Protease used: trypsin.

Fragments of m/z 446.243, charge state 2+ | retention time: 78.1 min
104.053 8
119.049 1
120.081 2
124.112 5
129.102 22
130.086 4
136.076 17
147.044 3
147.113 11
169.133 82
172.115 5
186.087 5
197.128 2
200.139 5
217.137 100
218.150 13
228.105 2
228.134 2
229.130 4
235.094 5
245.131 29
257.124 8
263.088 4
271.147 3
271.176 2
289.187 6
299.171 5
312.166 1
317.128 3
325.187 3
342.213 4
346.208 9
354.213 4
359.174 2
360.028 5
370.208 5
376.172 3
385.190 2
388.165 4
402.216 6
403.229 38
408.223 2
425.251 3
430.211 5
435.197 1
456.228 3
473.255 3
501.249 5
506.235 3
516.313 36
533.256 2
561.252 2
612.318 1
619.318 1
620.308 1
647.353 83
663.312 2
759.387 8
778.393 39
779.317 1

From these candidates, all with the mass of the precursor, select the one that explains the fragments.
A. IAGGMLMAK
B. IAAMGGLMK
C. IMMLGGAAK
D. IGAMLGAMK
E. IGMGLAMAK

It is C, IMMLGGAAK. The matched b and y ions number 5 for A, 3 for B, 10 for C, 2 for D and 4 for E.

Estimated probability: 99%
Annotated peaks:
Imm-M 104.053
y1-H2O 129.102
y1-NH3 130.086
y1 147.113
int(GGA) 186.087
y2-H2O 200.139
a2 217.137
y2 218.150
int(LGG) 228.134
int(MM-CO) 235.094
b2 245.131
int(GGAA) 257.124
int(MM) 263.088
y3-H2O 271.176
y3 289.187
int(LGGA) 299.171
y4 346.208
int(MLGG) 359.174
b3 376.172
y5 403.229
y6 516.313
y7 647.353
y8 778.393